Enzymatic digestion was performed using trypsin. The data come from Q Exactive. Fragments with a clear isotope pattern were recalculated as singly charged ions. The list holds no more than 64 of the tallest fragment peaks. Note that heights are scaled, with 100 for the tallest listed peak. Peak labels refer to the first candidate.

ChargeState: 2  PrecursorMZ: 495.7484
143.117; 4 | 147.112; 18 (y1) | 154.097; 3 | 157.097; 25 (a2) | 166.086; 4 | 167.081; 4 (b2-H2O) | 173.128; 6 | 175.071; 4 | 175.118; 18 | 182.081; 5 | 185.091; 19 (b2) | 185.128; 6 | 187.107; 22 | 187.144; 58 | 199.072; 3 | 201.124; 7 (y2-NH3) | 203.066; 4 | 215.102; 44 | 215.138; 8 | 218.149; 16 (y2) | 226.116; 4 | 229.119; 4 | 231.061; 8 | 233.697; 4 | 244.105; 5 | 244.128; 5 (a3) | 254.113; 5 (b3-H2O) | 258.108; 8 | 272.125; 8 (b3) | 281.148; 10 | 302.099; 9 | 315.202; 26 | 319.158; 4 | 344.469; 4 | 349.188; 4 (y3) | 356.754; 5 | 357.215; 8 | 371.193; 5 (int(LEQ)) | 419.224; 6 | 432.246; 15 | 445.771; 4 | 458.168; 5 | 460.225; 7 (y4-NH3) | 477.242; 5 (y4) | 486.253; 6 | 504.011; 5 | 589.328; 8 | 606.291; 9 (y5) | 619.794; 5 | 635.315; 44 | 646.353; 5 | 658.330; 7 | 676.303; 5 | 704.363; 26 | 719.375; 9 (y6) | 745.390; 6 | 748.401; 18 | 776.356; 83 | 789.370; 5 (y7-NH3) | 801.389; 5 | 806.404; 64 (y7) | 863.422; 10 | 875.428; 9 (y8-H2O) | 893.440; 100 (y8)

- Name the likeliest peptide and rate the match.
  PSSLEQMAK - near certain, 99%

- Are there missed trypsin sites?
  It has none.

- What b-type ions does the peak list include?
  b2 and b3.

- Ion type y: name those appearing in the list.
  y1, y2, y3, y4, y5, y6, y7 and y8.